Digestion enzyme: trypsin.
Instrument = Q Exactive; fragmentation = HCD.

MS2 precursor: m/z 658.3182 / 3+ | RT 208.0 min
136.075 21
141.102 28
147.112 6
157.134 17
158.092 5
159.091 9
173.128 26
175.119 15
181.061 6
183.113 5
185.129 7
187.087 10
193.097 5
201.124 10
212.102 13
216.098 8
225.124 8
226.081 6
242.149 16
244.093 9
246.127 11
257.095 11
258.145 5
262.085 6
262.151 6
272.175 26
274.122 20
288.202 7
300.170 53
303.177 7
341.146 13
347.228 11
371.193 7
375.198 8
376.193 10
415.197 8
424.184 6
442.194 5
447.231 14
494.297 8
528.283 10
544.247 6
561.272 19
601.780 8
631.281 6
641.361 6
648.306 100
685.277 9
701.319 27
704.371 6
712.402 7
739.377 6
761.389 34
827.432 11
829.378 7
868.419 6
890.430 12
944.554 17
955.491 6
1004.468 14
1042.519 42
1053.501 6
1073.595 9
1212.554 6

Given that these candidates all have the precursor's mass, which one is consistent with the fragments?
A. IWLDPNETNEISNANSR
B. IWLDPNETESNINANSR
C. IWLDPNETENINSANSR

Answer: A

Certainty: confident
Marked peaks:
158.092  y1-NH3
159.091  imm(W)
175.119  y1
212.102  int PN
216.098  int TN
226.081  int NE-H2O
244.093  int NE
262.151  y2
272.175  a2
300.170  b2
341.146  int PNE
376.193  y3
415.197  int WLD
442.194  int PNET
447.231  y4
528.283  b4
544.247  y5-NH3
561.272  y5
631.281  y6-NH3
648.306  y6
685.277  int PNETNE
739.377  b6
761.389  y7
868.419  b7
890.430  y8
1004.468  y9
1212.554  b10
Probably mixed in: SLGYAYVNFQQPNDAER (3+, m/z 657.98): b2 201.124, b3 258.145, y3 375.198, y6 701.319, y7 829.378